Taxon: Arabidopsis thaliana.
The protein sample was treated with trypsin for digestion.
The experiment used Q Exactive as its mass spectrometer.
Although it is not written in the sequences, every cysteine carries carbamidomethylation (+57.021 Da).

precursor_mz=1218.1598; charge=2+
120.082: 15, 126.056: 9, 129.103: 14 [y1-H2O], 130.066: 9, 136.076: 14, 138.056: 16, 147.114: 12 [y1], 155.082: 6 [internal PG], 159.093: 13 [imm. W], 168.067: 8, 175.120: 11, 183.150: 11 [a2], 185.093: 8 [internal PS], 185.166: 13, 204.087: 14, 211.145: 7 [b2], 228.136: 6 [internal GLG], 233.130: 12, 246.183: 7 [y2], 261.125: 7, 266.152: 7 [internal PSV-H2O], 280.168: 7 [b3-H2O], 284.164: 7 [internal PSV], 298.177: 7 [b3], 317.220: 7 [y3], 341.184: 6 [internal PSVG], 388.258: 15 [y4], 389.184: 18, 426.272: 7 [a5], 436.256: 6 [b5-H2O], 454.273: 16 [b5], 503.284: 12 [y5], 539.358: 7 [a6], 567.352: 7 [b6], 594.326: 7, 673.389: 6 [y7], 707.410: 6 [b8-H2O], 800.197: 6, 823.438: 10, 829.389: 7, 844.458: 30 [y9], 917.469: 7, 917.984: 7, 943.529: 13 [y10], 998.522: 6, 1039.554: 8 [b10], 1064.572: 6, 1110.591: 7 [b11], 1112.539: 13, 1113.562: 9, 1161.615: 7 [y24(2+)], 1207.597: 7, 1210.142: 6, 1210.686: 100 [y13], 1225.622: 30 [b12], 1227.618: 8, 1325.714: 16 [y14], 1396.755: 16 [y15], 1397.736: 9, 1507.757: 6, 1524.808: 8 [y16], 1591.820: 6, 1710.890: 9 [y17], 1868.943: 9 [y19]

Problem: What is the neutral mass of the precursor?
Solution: Applying (m/z − 1.00728) × 2 yields 2434.305 Da.

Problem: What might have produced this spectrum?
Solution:
1. IPSVGLGTWQADPGLVGNAVDAAVK 99%

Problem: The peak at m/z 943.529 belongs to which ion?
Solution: Identity of m/z 943.529: y10 - the last 10 residues (VGNAVDAAVK), charge 1+.